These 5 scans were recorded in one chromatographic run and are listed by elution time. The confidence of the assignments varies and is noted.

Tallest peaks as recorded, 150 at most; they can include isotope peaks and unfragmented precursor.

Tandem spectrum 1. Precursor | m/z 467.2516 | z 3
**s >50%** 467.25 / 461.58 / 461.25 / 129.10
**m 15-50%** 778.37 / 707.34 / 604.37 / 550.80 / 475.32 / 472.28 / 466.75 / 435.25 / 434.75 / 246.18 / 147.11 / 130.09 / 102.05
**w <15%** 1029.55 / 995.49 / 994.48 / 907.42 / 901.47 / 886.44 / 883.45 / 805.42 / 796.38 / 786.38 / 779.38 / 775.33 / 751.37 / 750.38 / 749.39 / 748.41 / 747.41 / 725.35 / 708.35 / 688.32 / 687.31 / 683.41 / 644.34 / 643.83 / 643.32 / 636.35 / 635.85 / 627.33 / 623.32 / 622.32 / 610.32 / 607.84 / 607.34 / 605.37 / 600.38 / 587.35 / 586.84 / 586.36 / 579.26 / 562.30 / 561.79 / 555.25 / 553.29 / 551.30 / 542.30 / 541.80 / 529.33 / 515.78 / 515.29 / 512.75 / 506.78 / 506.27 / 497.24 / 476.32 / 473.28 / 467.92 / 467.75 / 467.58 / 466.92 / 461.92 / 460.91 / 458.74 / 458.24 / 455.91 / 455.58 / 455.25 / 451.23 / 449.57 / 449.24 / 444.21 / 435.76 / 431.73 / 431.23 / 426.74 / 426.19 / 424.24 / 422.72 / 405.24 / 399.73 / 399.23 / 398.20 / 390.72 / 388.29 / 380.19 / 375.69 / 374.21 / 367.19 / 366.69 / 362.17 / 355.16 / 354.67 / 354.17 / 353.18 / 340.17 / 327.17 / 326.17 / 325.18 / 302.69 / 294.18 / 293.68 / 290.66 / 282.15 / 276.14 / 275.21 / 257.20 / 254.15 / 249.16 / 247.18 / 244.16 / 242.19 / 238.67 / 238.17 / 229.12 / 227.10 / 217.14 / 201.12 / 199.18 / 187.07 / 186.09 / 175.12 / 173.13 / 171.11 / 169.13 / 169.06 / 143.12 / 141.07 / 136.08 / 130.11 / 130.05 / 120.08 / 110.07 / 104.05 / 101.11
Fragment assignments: 147.11 y(1) +K, 275.21 y(2) +K, 388.29 y(3) +L, 475.32 y(4) +S, 238.17 y(4)(2+), 604.37 y(5) +E, 302.69 y(5)(2+), 901.47 y(8) +D(-h2o)EA, 451.23 y(8)(2+), 1029.55 y(9) +K, 515.29 y(9)(2+), 550.80 y(10)(2+) +A, 607.34 y(11)(2+) +L, 635.85 y(12)(2+) +G, 424.24 y(12)(3+), 187.07 b(2) +EG, 725.35 b(7), 796.38 b(8) +A, 129.10 y(1)-H2O, 130.09 y(1)-NH3, 257.20 y(2)-H2O, 586.36 y(5)-H2O, 293.68 y(5)-H2O(2+), 883.45 y(8)-H2O, 506.27 y(9)-H2O(2+), 541.80 y(10)-H2O(2+), 169.06 b(2)-H2O, 282.15 b(3)-H2O, 353.18 b(4)-H2O, 707.34 b(7)-H2O, 354.17 b(7)-H2O(2+), 778.37 b(8)-H2O, 907.42 b(9)-H2O, 102.05 a(1), 461.25 precursor-H2O(3+), 143.12 internal GL-CO, 171.11 internal GL, 173.13 internal SL-CO, 201.12 internal SL, 242.19 internal LK, 355.16 internal KD(-h2o)E, 101.11 K immonium, 130.11 y(1)-H2O M+1, 238.67 y(4)(2+) M+1, 294.18 y(5)-H2O(2+) M+1, 354.67 b(7)-H2O(2+) M+1, 461.58 precursor-H2O(3+) M+1, 461.92 precursor-H2O(3+) M+2, 476.32 y(4) M+1, 506.78 y(9)-H2O(2+) M+1, 515.78 y(9)(2+) M+1, 542.30 y(10)-H2O(2+) M+1, 551.30 y(10)(2+) M+1, 605.37 y(5) M+1, 607.84 y(11)(2+) M+1, 636.35 y(12)(2+) M+1, 708.35 b(7)-H2O M+1, 779.38 b(8)-H2O M+1
Call: EGLAKD(-h2o)EAESLKK (confidence 0.60); or EGLAKDE(-h2o)AESLKK (confidence 0.30)

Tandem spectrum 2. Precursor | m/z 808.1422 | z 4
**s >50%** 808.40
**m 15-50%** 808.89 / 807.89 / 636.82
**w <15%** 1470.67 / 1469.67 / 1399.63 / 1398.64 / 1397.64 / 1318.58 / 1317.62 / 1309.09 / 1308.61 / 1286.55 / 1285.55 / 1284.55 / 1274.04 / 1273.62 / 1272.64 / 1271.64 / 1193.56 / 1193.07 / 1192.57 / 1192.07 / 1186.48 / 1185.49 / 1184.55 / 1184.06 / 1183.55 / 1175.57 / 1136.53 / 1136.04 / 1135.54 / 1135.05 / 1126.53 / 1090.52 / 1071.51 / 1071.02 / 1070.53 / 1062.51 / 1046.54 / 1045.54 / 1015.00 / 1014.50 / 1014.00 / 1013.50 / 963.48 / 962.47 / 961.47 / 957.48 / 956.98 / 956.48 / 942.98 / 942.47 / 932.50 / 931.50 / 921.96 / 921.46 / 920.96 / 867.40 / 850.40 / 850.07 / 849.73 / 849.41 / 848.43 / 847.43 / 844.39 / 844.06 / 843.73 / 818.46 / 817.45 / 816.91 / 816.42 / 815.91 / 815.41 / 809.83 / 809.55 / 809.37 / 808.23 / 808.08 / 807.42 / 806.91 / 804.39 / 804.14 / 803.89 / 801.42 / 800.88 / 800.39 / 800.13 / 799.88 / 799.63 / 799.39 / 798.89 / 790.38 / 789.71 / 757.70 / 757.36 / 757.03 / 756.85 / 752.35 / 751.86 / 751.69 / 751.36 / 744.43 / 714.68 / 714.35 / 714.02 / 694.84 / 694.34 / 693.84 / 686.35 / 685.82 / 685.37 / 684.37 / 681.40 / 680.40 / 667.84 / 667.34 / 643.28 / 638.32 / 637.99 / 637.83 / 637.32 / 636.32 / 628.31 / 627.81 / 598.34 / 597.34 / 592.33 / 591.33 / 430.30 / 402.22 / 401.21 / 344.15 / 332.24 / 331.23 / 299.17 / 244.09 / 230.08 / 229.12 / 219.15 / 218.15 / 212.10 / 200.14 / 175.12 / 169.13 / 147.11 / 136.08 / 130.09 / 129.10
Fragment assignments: 175.12 y(1) +R, 401.21 y(3) +PE, 597.34 y(5) +PV, 299.17 y(5)(2+), 684.37 y(6) +S, 847.43 y(7) +Y, 961.47 y(8) +N, 1090.52 y(9) +E, 752.35 y(13)(2+), 230.08 b(2) +NN(deam), 667.34 b(11)(2+), 815.41 b(14)(2+) +PAQ, 920.96 b(16)(2+) +PN, 956.48 b(17)(2+) +A, 637.99 b(17)(3+), 1013.50 b(18)(2+) +N, 1070.53 b(19)(2+) +N, 714.02 b(19)(3+), 1135.05 b(20)(2+) +E, 757.03 b(20)(3+), 1192.07 b(21)(2+) +N, 849.41 b(22)(3+) +Y, 1126.53 b(20)-NH3(2+), 1183.55 b(21)-NH3(2+), 1308.61 b(23)-NH3(2+), 803.89 precursor-NH3(4+), 136.08 Y immonium, 402.22 y(3) M+1, 598.34 y(5) M+1, 638.32 b(17)(3+) M+1, 667.84 b(11)(2+) M+1, 685.37 y(6) M+1, 714.35 b(19)(3+) M+1, 714.68 b(19)(3+) M+2, 804.14 precursor-NH3(4+) M+1, 804.39 precursor-NH3(4+) M+2, 815.91 b(14)(2+) M+1, 816.42 b(14)(2+) M+2, 816.91 b(14)(2+) M+3, 848.43 y(7) M+1, 921.46 b(16)(2+) M+1, 921.96 b(16)(2+) M+2, 956.98 b(17)(2+) M+1, 957.48 b(17)(2+) M+2, 962.47 y(8) M+1, 963.48 y(8) M+2, 1014.00 b(18)(2+) M+1, 1014.50 b(18)(2+) M+2, 1015.00 b(18)(2+) M+3, 1135.54 b(20)(2+) M+1, 1136.04 b(20)(2+) M+2, 1136.53 b(20)(2+) M+3, 1184.06 b(21)-NH3(2+) M+1, 1192.57 b(21)(2+) M+1, 1193.07 b(21)(2+) M+2, 1193.56 b(21)(2+) M+3
Call: NN(deam)NPRPVQQQRPAQPNANNENYSPVPER (confidence 0.60); or N(deam)NNPRPVQQQRPAQPNANNENYSPVPER (confidence 0.30)
Protein match: Transcription termination factor Rho (rho, A0A412YG08)

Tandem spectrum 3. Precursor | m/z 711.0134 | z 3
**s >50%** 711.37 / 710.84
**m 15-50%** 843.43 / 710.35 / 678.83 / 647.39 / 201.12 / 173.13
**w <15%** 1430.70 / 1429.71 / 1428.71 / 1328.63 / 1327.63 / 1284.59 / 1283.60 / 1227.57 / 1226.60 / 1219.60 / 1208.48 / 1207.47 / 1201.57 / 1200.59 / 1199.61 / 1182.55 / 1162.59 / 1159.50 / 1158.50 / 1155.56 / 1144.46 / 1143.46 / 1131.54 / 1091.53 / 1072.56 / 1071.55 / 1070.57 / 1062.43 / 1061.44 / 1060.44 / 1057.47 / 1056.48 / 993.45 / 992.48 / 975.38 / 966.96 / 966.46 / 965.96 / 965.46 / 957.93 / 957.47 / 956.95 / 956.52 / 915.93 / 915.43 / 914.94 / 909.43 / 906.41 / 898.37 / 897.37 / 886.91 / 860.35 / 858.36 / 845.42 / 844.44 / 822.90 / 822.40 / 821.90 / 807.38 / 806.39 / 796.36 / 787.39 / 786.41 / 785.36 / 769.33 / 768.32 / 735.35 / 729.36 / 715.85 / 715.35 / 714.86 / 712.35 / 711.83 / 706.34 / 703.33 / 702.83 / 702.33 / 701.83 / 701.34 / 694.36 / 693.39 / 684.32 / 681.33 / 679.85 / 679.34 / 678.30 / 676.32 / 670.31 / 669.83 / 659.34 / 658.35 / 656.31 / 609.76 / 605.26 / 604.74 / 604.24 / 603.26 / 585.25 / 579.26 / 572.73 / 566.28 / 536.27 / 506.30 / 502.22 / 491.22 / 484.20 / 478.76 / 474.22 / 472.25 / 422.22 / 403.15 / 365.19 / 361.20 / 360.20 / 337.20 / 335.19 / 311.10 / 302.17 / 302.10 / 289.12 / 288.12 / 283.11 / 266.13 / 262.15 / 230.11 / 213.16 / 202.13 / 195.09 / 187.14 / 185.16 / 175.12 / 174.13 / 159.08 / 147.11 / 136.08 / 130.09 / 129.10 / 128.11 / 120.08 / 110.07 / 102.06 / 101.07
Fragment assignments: 147.11 y(1) +K, 335.19 y(3) +ST, 472.25 y(4) +H, 658.35 y(6) +SV, 365.19 y(7)(2+) +A, 786.41 y(8) +G, 843.43 y(9) +G, 422.22 y(9)(2+), 956.52 y(10) +L, 478.76 y(10)(2+), 1071.55 y(11) +N(deam), 536.27 y(11)(2+), 1200.59 y(12) +E, 1429.71 y(14) +TQ, 715.35 y(14)(2+), 822.40 y(16)(2+) +DV, 886.91 y(17)(2+) +E, 915.43 y(18)(2+) +G, 965.96 y(19)(2+) +T, 201.12 b(2) +TV, 302.17 b(3) +T, 603.26 b(6) +GED, 702.33 b(7) +V, 129.10 y(1)-H2O, 130.09 y(1)-NH3, 656.31 y(13)-NH3(2+), 706.34 y(14)-H2O(2+), 956.95 y(19)-H2O(2+), 585.25 b(6)-H2O, 684.32 b(7)-H2O, 785.36 b(8)-H2O, 1158.50 b(11)-NH3, 173.13 a(2), 159.08 internal TG, 230.11 internal TQ, 288.12 internal TGE, 302.10 internal GED, 403.15 internal TGED, 101.07 Q immonium, 102.06 E immonium, 110.07 H immonium, 174.13 a(2) M+1, 202.13 b(2) M+1, 715.85 y(14)(2+) M+1, 822.90 y(16)(2+) M+1, 844.44 y(9) M+1, 915.93 y(18)(2+) M+1, 966.46 y(19)(2+) M+1, 966.96 y(19)(2+) M+2, 1072.56 y(11) M+1, 1159.50 b(11)-NH3 M+1, 1430.70 y(14) M+1
Call: TVTGEDVTQEN(deam)LGGASVHSTK (confidence 0.90); or TVTGEDVTQENLGGASVHSTK at M+1 (confidence 0.05)
Precursor mass error: +5.0 ppm | Bond coverage: 16 of 20 | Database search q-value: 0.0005

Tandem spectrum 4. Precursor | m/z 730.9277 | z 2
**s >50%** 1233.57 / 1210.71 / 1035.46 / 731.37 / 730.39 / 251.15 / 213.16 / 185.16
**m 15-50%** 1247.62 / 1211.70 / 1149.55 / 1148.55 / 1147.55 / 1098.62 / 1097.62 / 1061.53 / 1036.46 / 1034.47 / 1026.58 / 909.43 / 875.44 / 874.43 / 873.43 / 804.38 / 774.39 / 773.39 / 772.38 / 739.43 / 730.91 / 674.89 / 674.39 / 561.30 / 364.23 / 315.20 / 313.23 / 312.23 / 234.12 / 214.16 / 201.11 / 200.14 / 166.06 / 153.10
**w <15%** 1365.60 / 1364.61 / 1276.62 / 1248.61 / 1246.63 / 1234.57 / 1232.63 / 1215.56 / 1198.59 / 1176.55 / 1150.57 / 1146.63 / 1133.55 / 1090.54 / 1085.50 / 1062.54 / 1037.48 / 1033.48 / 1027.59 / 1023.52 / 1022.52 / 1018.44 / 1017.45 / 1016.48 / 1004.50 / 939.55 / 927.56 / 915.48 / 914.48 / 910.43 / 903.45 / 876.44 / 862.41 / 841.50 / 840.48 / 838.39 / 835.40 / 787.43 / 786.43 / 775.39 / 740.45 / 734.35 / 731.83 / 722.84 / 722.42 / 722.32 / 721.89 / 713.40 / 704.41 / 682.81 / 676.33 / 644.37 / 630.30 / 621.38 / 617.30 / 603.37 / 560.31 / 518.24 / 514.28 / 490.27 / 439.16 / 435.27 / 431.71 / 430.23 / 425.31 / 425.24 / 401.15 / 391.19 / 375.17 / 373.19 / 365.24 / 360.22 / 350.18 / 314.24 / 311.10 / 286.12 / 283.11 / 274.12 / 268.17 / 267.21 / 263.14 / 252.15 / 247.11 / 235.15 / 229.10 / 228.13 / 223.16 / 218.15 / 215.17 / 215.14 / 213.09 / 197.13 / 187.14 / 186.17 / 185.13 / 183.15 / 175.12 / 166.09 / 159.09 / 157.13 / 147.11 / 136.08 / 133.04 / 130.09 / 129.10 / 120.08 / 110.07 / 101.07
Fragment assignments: 147.11 y(1) +K, 218.15 y(2) +A, 315.20 y(3) +P, 430.23 y(4) +D, 739.43 y(7) +PLV, 840.48 y(8) +T, 939.55 y(9) +V, 1026.58 y(10) +S, 1097.62 y(11) +A, 1210.71 y(12) +L, 674.39 y(13)(2+) +H, 251.15 b(2) +IH, 364.23 b(3) +L, 435.27 b(4) +A, 722.42 b(7) +SVT, 129.10 y(1)-H2O, 130.09 y(1)-NH3, 200.14 y(2)-H2O, 603.37 b(6)-H2O, 704.41 b(7)-H2O, 223.16 a(2), 425.24 internal PLVD, 110.07 H immonium, 252.15 b(2) M+1, 365.24 b(3) M+1, 674.89 y(13)(2+) M+1, 1027.59 y(10) M+1, 1098.62 y(11) M+1, 1211.70 y(12) M+1
Call: IHLASVTPLVDPAK (confidence 0.99)
Precursor mass error: +0.7 ppm | Bond coverage: 11 of 13 | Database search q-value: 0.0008 | Protein match: Triosephosphate isomerase (tpiA, A0A139LST5)

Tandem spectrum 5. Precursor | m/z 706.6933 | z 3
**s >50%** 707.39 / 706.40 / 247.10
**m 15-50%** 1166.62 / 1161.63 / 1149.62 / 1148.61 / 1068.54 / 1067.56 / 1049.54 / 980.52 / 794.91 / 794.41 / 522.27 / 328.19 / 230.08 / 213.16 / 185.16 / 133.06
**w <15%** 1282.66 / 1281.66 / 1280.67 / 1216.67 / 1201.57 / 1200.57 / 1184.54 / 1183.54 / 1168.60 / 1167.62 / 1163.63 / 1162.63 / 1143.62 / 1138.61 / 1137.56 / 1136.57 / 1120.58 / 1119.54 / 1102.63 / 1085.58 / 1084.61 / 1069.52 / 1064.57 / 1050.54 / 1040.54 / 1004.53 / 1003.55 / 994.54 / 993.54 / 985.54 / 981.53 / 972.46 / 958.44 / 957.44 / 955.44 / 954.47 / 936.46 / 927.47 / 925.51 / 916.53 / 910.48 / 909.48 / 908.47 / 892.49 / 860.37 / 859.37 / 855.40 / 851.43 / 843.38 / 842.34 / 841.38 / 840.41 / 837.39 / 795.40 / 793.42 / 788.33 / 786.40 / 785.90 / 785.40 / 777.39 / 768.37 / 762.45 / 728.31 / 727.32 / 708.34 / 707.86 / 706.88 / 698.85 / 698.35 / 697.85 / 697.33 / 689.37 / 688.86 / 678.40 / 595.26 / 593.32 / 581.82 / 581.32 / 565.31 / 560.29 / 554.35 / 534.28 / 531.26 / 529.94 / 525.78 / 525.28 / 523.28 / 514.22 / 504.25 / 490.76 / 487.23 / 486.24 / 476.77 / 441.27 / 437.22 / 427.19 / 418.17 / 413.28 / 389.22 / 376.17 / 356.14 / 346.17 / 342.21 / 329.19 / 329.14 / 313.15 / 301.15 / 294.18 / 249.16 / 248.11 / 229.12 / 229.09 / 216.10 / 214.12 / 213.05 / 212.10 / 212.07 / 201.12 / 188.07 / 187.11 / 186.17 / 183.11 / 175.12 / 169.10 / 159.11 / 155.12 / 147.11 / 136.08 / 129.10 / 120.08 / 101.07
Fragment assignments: 175.12 y(1) +R, 437.22 y(3) +FD, 565.31 y(4) +K, 678.40 y(5) +L, 793.42 y(6) +D, 892.49 y(7) +V, 993.54 y(8) +T, 1064.57 y(9) +A, 1161.63 y(10) +P, 581.32 y(10)(2+), 688.86 y(12)(2+) +TN, 794.41 y(14)(2+) +PN, 851.43 y(15)(2+) +N, 531.26 b(5), 957.44 b(9), 1143.62 y(10)-H2O, 785.40 y(14)-H2O(2+), 785.90 y(14)-NH3(2+), 120.08 F immonium, 136.08 Y immonium, 581.82 y(10)(2+) M+1, 786.40 y(14)-NH3(2+) M+1, 794.91 y(14)(2+) M+1, 958.44 b(9) M+1, 994.54 y(8) M+1, 1162.63 y(10) M+1, 1163.63 y(10) M+2
Call: IGT(-h2o)YNPNTNPATVDLKFDR (confidence 0.75); or IGTYNPNT(-h2o)NPATVDLKFDR (confidence 0.05); or other (confidence 0.20)

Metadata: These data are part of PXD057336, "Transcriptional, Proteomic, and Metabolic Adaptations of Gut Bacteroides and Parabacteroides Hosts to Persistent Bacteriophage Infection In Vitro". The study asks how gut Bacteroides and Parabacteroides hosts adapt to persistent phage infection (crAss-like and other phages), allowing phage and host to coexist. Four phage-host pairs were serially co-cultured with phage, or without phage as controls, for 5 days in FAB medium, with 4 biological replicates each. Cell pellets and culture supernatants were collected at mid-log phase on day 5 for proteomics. Peptides were produced with trypsin as the protease. Acquisition: HCD on Orbitrap Exploris 480.